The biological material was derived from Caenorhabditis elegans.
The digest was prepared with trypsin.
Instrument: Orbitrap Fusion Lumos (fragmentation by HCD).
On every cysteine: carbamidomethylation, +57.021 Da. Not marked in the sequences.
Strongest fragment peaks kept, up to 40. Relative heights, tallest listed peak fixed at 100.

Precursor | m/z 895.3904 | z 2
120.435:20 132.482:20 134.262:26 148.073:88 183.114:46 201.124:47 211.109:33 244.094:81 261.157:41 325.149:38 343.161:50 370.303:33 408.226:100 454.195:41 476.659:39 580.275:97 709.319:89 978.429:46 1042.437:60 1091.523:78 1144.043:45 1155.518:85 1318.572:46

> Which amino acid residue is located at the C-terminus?
Lysine, written K.

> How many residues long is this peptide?
The peptide is 15 residues long.

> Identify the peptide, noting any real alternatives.
1. EVNEYLM(+15.99)WEGDFGGK | 99%

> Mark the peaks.
261.157,y3
408.226,y4
580.275,y6
709.319,y7
1042.437,y9
1155.518,y10
1318.572,y11
343.161,b3
978.429,y9-CH4SO
1091.523,y10-CH4SO
211.109,b2-H2O
325.149,b3-H2O
454.195,b4-H2O
201.124,a2
244.094,internal NE

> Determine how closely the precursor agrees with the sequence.
m/z (calc) = 895.3905; error = -0.1 ppm.

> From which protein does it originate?
Probable elongation factor 1-gamma (eef-1G, P54412), residues 375 to 389.

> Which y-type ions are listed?
y3, y4, y6, y7, y9, y10 and y11.